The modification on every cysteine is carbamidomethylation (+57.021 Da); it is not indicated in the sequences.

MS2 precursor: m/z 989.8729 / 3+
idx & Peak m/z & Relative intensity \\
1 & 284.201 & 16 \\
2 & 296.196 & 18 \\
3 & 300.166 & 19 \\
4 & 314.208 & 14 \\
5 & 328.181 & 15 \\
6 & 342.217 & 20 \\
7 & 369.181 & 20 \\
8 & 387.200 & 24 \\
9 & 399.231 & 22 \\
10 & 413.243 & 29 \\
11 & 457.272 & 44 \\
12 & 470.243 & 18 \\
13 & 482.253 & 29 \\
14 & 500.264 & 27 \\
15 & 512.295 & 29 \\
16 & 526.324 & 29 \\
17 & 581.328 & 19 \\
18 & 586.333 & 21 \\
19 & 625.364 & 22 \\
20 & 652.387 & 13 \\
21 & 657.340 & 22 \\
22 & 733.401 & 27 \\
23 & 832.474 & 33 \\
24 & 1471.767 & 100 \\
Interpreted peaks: 586.333 y5, 733.401 y6 +F, 832.474 y7 +V, 1471.767 y14, 314.208 b3 +ISL, 500.264 b5 +AD, 296.196 b3-H2O, 482.253 b5-H2O, 413.243 int(LADL), 470.243 int(IMQP)
Candidate: ISLADLVAIVEIMQPVGTGLDVFEGRPK
Confidence: low, 60%
Measured neutral mass: 2966.597 Da

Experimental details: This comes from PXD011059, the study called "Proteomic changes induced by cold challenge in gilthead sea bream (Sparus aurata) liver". The sample was sourced from Sparus aurata. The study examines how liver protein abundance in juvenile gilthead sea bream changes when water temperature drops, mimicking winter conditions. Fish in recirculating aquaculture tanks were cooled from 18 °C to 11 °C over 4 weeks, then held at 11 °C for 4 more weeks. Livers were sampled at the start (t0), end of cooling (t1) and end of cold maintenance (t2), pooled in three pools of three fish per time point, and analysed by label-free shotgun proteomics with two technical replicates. The sample was digested using trypsin. These spectra were measured on Q-Tof Ultima.